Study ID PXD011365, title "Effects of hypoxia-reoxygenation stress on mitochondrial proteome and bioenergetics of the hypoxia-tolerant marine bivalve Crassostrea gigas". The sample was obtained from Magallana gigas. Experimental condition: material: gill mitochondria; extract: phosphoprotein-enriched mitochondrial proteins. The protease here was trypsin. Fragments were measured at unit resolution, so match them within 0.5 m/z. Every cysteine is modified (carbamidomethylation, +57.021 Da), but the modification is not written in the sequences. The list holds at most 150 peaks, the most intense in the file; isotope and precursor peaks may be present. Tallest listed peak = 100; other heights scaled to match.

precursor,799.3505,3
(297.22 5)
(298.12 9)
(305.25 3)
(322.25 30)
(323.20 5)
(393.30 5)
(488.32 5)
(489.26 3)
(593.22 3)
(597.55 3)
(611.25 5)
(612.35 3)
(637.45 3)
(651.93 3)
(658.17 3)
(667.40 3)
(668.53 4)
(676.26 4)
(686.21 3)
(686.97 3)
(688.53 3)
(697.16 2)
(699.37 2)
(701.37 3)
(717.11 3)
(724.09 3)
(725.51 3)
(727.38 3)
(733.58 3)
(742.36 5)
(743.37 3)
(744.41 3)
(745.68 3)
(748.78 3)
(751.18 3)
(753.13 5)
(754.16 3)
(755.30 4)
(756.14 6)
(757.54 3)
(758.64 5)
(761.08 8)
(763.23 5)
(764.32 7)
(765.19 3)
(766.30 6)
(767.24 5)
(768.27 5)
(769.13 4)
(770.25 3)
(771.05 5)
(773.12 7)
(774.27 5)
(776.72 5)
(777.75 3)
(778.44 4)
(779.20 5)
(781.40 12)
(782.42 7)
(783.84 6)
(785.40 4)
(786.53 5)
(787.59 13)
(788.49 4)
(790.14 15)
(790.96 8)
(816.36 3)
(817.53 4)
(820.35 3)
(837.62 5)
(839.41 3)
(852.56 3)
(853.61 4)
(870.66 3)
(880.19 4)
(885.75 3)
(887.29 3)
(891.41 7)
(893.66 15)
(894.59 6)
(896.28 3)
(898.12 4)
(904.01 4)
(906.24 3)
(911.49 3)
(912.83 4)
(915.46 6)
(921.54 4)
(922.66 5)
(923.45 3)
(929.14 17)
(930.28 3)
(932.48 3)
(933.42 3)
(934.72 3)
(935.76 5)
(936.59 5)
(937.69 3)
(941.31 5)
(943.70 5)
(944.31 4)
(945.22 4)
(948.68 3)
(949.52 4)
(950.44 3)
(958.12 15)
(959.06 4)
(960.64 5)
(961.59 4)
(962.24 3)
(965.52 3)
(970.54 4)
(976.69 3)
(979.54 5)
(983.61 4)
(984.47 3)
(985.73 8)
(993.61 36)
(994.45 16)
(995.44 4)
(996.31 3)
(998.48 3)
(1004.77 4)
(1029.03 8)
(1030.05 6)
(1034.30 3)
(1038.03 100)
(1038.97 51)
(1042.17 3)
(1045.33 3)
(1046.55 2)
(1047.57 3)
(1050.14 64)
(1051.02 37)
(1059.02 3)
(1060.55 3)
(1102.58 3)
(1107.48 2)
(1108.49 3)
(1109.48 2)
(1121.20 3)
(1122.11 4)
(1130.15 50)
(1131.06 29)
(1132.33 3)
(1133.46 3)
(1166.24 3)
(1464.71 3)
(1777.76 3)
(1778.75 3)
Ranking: {"HCLAEFETYYTCLDRDFR": "very high"}
Calculated monoisotopic mass: 2395.0362 Da; Explained intensity: 32%; Cleavages seen: 7 of 17; Measured neutral mass: 2395.030 Da; Order taken from the database: F6-E7, T8-D16, F17-R18
Peak labels:
1038.03 → b16++
1050.14 → y16++
1130.15 → y17++
993.61 → y15++
322.25 → y2
893.66 → y13++ or b14-H2O++
958.12 → y14++
298.12 → b2
611.25 → b5
887.29 → b7